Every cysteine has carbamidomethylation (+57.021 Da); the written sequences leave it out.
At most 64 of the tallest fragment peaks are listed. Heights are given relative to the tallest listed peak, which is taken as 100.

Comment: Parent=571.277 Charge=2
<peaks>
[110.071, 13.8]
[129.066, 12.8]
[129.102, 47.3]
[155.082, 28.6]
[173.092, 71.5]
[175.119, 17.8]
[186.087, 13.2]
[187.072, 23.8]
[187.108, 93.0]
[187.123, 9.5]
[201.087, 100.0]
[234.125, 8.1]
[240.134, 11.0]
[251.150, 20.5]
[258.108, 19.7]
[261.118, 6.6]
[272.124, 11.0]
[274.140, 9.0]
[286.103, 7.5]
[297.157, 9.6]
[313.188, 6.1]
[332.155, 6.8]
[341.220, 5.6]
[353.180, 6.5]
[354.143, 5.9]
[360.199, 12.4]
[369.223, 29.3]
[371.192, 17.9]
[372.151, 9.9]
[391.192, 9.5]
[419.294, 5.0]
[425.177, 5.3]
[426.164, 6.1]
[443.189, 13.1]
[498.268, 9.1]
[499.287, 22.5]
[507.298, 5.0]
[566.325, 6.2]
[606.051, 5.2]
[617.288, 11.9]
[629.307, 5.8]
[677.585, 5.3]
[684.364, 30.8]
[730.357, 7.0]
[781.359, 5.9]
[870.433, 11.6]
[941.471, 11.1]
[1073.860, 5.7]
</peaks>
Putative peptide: AEAGEGQKPSPA
Match probability: 0.99
Monoisotopic mass: 1140.5411 Da; Share of listed intensity explained: 58%; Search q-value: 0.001
Interpreted peaks:
<peaks>
[110.071, 13.8] ?
[129.066, 12.8] AG internal
[129.102, 47.3] ?
[155.082, 28.6] ?
[173.092, 71.5] a2
[175.119, 17.8] ?
[186.087, 13.2] GQ internal
[187.072, 23.8] GE internal
[187.108, 93.0] y2
[187.123, 9.5] ?
[201.087, 100.0] b2
[234.125, 8.1] ?
[240.134, 11.0] ?
[251.150, 20.5] ?
[258.108, 19.7] EAG internal
[261.118, 6.6] ?
[272.124, 11.0] b3
[274.140, 9.0] y3
[286.103, 7.5] ?
[297.157, 9.6] ?
[313.188, 6.1] KPS internal
[332.155, 6.8] ?
[341.220, 5.6] ?
[353.180, 6.5] y4-H2O
[354.143, 5.9] ?
[360.199, 12.4] ?
[369.223, 29.3] ?
[371.192, 17.9] y4
[372.151, 9.9] GEGQ internal
[391.192, 9.5] ?
[419.294, 5.0] ?
[425.177, 5.3] ?
[426.164, 6.1] ?
[443.189, 13.1] ?
[498.268, 9.1] ?
[499.287, 22.5] y5
[507.298, 5.0] ?
[566.325, 6.2] ?
[606.051, 5.2] ?
[617.288, 11.9] ?
[629.307, 5.8] ?
[677.585, 5.3] ?
[684.364, 30.8] y7
[730.357, 7.0] ?
[781.359, 5.9] ?
[870.433, 11.6] y9
[941.471, 11.1] y10
[1073.860, 5.7] ?
</peaks>

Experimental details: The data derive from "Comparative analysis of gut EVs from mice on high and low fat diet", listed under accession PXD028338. The sample derives from Mus musculus. The study asks whether the gut senses metabolic changes and passes them to other tissues through extracellular vesicles. Small intestine-derived extracellular vesicles from mice fed a low-fat diet (healthy) or a high-fat diet (diet-induced prediabetes) were compared by label-free proteomics, with three mice per diet. The sample: material: small intestine-derived extracellular vesicles; treatment: high-fat diet; extract: ultracentrifugation and sucrose cushion EV pellet. The proteins underwent trypsin digestion. Data were collected on Q Exactive HF.